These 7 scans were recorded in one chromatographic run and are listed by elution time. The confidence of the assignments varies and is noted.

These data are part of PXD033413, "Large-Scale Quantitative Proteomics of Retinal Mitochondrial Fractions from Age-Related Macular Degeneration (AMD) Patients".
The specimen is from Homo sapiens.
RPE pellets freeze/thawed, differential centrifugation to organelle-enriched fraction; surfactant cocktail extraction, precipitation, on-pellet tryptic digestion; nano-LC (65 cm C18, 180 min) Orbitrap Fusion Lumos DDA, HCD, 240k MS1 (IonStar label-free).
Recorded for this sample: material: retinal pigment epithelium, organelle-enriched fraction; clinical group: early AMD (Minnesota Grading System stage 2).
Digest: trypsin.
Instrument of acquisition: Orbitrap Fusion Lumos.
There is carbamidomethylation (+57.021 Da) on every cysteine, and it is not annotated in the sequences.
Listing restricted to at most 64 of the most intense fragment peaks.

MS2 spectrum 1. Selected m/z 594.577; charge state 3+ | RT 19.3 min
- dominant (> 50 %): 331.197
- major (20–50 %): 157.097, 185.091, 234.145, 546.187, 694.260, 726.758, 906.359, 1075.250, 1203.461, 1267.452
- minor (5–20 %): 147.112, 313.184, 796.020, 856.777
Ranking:
- SPASCHEHPM[Oxidation]ADDPSK: probable, 90%
Elemental formula: C71H108N22O28S2 | Theoretical neutral mass: 1780.7145 Da | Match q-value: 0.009
Ions assigned:
- y1, 147.112
- y2, 234.145
- y3, 331.197
- b2, 185.091
- b8, 906.359
- y3-H2O, 313.184
- b11-H2O, 1203.461
- a2, 157.097
- int(PM[Oxidation]ADD), 546.187

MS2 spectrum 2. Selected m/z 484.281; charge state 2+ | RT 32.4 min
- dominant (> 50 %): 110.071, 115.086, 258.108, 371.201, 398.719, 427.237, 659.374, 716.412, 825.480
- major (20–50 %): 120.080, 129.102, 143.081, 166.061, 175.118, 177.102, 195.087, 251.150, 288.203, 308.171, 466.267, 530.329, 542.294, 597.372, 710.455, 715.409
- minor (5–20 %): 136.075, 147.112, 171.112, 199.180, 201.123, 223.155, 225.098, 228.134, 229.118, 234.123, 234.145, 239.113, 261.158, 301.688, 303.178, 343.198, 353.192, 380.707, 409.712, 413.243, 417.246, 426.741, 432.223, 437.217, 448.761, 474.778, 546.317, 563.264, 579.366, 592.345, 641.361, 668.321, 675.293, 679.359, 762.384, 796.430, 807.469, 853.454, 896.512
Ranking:
- AADLLLHSK: confident, 99%
Elemental formula: C43H74N12O13 | Theoretical neutral mass: 966.5498 Da | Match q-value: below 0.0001
Ions assigned:
- y1, 147.112
- y2, 234.145
- y3, 371.201
- y6, 710.455
- y7, 825.480
- y7(2+), 413.243
- y8, 896.512
- y8(2+), 448.761
- b2, 143.081
- b3, 258.108
- y1-H2O, 129.102
- y3-H2O, 353.192
- y5-H2O, 579.366
- y7-H2O, 807.469
- b5-H2O, 466.267
- b7-H2O, 716.412
- a2, 115.086
- int(DL-CO), 201.123
- int(LH-CO), 223.155
- int(HS), 225.098
- int(DL), 229.118
- int(LH), 251.150
- imm H, 110.071

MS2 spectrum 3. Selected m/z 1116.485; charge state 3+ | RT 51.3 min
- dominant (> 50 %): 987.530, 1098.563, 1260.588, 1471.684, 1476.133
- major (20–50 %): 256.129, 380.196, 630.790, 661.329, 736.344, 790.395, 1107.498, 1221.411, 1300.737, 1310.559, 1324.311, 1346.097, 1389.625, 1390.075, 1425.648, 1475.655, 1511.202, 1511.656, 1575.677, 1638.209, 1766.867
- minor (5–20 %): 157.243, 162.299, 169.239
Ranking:
- TPGAATASASGAAEDGACGCLPNPGTFEECHRK: possible, 60%
Ions assigned:
- y10, 1260.588
- y10(2+), 630.790
- y12, 1471.684
- y12(2+), 736.344
- y24(2+), 1310.559
- y25(2+), 1346.097
- y28(2+), 1475.655
- b3, 256.129
- b5-H2O, 380.196

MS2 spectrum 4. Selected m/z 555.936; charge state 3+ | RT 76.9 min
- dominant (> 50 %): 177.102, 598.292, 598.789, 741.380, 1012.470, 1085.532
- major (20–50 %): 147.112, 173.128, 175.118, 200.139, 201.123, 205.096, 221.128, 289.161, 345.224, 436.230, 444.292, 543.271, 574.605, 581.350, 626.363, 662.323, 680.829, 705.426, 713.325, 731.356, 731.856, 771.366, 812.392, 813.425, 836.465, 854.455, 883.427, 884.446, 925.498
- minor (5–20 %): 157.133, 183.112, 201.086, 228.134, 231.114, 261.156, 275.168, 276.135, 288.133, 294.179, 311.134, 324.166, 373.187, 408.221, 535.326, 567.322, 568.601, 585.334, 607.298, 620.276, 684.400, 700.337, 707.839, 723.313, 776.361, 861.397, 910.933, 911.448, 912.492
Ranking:
- GFTFQCAICHVAVR: confident, 99%
Elemental formula: C73H112N22O19S2 | Theoretical neutral mass: 1664.7916 Da | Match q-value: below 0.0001
Ions assigned:
- y1, 175.118
- y3, 345.224
- y4, 444.292
- y5, 581.350
- y6, 741.380
- y7, 854.455
- y8, 925.498
- y9, 1085.532
- y9(2+), 543.271
- y10(2+), 607.298
- y11(2+), 680.829
- y12(2+), 731.356
- b2, 205.096
- y10-NH3(2+), 598.789
- b3-H2O, 288.133
- a2, 177.102
- y12(2+)+i, 731.856

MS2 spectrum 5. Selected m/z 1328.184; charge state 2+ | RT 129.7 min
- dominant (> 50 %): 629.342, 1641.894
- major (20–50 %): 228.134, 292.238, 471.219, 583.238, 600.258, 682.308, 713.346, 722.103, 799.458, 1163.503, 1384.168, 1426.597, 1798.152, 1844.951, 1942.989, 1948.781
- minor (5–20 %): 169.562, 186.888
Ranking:
- INNEEIVSDPIYIEVQGLPHFTK: probable, 90%
Elemental formula: C121H187N29O38 | Theoretical neutral mass: 2654.3592 Da | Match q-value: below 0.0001
Ions assigned:
- y5, 629.342
- y7, 799.458
- y14, 1641.894
- y17, 1942.989
- b2, 228.134
- b4, 471.219
- b5, 600.258
- b6, 713.346
- b5-NH3, 583.238

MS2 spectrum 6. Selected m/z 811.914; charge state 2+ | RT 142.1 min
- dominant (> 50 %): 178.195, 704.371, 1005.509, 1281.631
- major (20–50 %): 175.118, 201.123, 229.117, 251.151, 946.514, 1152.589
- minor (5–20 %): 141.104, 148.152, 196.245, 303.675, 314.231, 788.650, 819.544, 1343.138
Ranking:
- DLIEFGMIPEFVGR: probable, 90%
Elemental formula: C75H115N17O21S | Theoretical neutral mass: 1621.8174 Da | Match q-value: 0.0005
Ions assigned:
- y1, 175.118
- y6, 704.371
- y9, 1005.509
- y10, 1152.589
- y11, 1281.631
- b2, 229.117
- a2, 201.123

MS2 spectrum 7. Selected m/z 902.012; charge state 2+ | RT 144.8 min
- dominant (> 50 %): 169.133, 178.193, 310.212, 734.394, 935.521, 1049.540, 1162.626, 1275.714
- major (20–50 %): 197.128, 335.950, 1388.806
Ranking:
- AFPVLLLDTVPWYLR: probable, 90%
Elemental formula: C90H135N19O20 | Theoretical neutral mass: 1802.0131 Da | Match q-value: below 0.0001
Ions assigned:
- y5, 734.394
- y8, 1049.540
- y9, 1162.626
- y10, 1275.714
- y11, 1388.806
- int(PV-CO), 169.133
- int(PV), 197.128
- int(PVL), 310.212